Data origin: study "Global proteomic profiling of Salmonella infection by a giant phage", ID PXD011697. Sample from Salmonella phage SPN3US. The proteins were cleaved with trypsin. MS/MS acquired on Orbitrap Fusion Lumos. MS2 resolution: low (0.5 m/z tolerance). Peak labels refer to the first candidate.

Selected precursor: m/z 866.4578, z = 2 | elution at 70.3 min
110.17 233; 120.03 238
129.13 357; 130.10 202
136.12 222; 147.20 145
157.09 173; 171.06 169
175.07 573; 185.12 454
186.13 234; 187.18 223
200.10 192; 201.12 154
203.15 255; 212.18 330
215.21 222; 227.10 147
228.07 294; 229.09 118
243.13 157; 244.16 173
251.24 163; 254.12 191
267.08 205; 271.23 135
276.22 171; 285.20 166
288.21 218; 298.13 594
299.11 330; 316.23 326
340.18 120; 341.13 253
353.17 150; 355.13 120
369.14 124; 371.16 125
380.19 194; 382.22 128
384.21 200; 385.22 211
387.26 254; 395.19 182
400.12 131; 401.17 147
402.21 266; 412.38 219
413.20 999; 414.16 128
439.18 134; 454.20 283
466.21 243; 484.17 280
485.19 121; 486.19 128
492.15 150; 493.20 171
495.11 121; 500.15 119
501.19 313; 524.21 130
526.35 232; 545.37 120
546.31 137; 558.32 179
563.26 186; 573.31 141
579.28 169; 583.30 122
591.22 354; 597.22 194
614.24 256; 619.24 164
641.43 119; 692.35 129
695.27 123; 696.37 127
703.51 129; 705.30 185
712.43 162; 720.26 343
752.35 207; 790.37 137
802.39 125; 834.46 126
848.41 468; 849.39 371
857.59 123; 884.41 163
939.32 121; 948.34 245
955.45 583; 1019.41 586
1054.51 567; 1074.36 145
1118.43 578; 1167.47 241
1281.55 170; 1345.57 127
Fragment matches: 298.13 -> b3-H2O, 1019.41 -> y9, 1118.43 -> y10, 175.07 -> y1 or a2, 185.12 -> b2-H2O, 316.23 -> b3, 501.19 -> y4 or b5, 484.17 -> b5-NH3 or y4-NH3, 402.21 -> y3, 614.24 -> b6, 203.15 -> b2, 387.26 -> b4, 948.34 -> y8, 288.21 -> y2 or a3, 384.21 -> y3-H2O, 597.22 -> b6-NH3, 705.30 -> y6, 558.32 -> y5, 157.09 -> y1-H2O, 696.37 -> b7-NH3, 1345.57 -> y12, 834.46 -> y7, 369.14 -> b4-H2O, 857.59 -> precursor-H2O 2+, 695.27 -> b7-H2O
Peptide: TTLANIVANEM[+15.9949]GVNLR
Estimated probability: 99%
PTMs: oxidation on M11; Elemental formula: C72H126N22O25S; Precursor error: +1.5 ppm; Bond coverage: 10 of 15; Measured neutral mass: 1730.901 Da; Order not fixed by the main ion series: N5-I6, G12-V13, N14-R16